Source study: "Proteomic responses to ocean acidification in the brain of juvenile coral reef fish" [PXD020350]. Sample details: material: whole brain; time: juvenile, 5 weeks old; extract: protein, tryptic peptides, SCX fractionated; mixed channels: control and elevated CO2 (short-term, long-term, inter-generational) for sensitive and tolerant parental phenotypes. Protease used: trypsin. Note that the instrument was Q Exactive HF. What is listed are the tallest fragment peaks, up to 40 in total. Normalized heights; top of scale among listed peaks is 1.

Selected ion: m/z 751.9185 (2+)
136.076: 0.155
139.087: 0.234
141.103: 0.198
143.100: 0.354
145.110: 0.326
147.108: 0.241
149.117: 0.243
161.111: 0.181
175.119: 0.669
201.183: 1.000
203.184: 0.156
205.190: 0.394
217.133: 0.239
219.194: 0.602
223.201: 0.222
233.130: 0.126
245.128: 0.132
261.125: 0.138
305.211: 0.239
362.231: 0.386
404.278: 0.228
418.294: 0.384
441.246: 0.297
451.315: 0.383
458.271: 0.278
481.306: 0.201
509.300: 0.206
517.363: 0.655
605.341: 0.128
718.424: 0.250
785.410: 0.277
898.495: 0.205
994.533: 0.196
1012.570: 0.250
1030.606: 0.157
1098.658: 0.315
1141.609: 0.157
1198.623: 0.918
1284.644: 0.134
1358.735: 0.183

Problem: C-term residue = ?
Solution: Arginine, i.e. R.

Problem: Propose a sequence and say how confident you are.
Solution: (itraq8)-GFFELFPSVR
Confidence: very strong

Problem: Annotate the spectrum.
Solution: y1 +R 175.119, y4 +PSV 458.271, y5 +F 605.341, y6 +L 718.424, y8 +FE 994.533, y9 +F 1141.609, b1 +(itraq8)-G 362.231, b2 +F 509.300, b4 +FE 785.410, b5 +L 898.495, y4-NH3 441.246, a2 481.306, whole tag 305.211

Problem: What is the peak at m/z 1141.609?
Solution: It is y9 at m/z 1141.609: the last 9 residues (FFELFPSVR), charge 1+.

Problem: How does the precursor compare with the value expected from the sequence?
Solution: Calculation gives m/z 751.9191, hence an error of -0.8 ppm.

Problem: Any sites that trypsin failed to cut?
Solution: No, none.

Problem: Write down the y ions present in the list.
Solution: y1, y4, y5, y6, y8 and y9.